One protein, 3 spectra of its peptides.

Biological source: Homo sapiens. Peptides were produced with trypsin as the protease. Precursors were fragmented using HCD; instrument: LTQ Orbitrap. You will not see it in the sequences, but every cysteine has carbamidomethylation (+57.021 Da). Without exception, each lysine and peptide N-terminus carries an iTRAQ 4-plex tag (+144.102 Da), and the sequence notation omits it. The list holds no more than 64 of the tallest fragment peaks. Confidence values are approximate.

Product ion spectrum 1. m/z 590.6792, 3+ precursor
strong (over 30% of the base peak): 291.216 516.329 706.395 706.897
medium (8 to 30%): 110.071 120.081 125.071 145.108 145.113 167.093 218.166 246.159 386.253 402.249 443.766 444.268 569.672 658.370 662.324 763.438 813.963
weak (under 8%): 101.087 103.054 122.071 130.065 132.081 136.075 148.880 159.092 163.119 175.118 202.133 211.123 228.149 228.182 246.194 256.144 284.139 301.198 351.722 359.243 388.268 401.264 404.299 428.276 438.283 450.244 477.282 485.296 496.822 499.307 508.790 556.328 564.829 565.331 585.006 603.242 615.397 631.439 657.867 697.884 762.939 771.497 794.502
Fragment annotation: 291.22 [y1], 516.33 [y3], 615.40 [y4], 771.50 [y5], 386.25 [y5++], 443.77 [y6++], 564.83 [y8++], 657.87 [y9++], 706.40 [y10++], 762.94 [y11++], 246.16 [b1], 359.24 [b2], 401.26 [y2-H2O], 402.25 [y2-NH3], 499.31 [y3-NH3], 697.88 [y10-NH3++], 438.28 [b3-H2O], 218.17 [a1], 585.01 [precursor-NH3+++], 256.14 [int. PW-CO], 284.14 [int. PW], 159.09 [imm W], 444.27 [y6++ 13C], 565.33 [y8++ 13C], 658.37 [y9++ 13C]
Candidates, best first:
- TIPWLEDRVPQK (high)

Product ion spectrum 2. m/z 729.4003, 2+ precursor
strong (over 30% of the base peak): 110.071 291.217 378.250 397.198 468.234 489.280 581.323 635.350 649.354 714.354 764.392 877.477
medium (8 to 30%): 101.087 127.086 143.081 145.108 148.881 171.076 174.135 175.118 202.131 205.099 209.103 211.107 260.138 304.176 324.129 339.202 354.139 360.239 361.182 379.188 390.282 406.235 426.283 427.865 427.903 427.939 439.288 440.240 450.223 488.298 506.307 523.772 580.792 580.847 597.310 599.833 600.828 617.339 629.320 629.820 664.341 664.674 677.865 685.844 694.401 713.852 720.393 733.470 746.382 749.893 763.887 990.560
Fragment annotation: 291.22 [y1], 378.25 [y2], 506.31 [y3], 635.35 [y4], 764.39 [y5], 877.48 [y6], 990.56 [y7], 599.83 [y9++], 260.14 [b1], 397.20 [b2], 468.23 [b3], 581.32 [b4], 694.40 [b5], 360.24 [y2-H2O], 488.30 [y3-H2O], 489.28 [y3-NH3], 617.34 [y4-H2O], 746.38 [y5-H2O], 379.19 [b2-H2O], 450.22 [b3-H2O], 440.24 [a3], 720.39 [precursor-H2O++], 209.10 [int. HA], 110.07 [imm H]
Candidates, best first:
- DHALLEEQSK (high)

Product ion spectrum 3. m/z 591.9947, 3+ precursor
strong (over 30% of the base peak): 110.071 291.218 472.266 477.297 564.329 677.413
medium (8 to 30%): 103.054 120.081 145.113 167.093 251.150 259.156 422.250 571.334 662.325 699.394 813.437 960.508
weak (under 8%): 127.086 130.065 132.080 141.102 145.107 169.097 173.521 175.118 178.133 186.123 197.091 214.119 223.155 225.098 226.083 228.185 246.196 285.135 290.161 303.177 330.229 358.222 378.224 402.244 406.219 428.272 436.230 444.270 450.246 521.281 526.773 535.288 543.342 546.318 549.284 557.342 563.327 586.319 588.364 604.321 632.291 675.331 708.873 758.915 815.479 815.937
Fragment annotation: 291.22 [y1], 477.30 [y2], 564.33 [y3], 677.41 [y4], 259.16 [b1], 358.22 [b2], 472.27 [b3], 571.33 [b4], 699.39 [b5], 813.44 [b6], 960.51 [b7], 549.28 [b8++], 546.32 [y3-H2O], 330.23 [a2], 444.27 [a3], 543.34 [a4], 586.32 [precursor-NH3+++], 186.12 [int. VN-CO], 214.12 [int. VN], 223.16 [int. HI-CO], 251.15 [int. HI], 285.14 [int. FH], 110.07 [imm H], 120.08 [imm F]
Candidates, best first:
- NVNVQNFHISWK (high)

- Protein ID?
  Alpha-actinin-4 (ACTN4, O43707).

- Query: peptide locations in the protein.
  NVNVQNFHISWK (182-193), TIPWLEDRVPQK (312-323), DHALLEEQSK (634-643).

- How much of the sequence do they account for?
  A total of 34 of 911 residues (4%).